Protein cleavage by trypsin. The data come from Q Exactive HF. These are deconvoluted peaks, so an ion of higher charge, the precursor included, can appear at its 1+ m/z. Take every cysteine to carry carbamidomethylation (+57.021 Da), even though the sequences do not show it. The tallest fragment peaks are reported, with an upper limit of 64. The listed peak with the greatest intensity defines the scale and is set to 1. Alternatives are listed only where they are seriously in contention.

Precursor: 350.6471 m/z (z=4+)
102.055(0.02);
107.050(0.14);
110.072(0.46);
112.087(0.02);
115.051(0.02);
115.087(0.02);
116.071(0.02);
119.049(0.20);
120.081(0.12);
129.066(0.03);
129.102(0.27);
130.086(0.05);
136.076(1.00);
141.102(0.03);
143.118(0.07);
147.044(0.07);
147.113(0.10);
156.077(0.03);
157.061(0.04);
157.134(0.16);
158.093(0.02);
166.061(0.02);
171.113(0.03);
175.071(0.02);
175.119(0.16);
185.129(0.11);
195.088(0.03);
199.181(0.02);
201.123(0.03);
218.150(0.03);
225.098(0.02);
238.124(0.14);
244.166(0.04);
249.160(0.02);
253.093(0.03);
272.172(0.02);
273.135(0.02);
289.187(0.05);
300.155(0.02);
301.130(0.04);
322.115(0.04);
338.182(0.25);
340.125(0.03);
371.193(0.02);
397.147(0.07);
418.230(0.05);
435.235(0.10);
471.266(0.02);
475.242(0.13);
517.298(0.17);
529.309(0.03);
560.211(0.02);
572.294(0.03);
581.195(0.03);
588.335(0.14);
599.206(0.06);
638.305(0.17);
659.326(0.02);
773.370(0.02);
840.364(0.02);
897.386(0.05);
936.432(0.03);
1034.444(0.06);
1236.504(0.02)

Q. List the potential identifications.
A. YSDHGSDYHYR, 0.99

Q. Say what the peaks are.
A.
  175.119 y1
  338.182 y2
  475.242 y3
  238.124 y3++
  638.305 y4
  840.364 y6
  897.386 y7
  1034.444 y8
  1236.504 y10
  560.211 b5
  158.093 y1-NH3
  195.088 int HG
  225.098 int DH-CO
  253.093 int DH
  273.135 int YH-CO
  301.130 int YH
  322.115 int SDH-H2O
  340.125 int SDH
  397.147 int SDHG
  110.072 immonium H
  112.087 immonium R-NH3
  136.076 immonium Y

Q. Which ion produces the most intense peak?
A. Peak m/z 136.076 -> immonium Y: the immonium ion of tyrosine.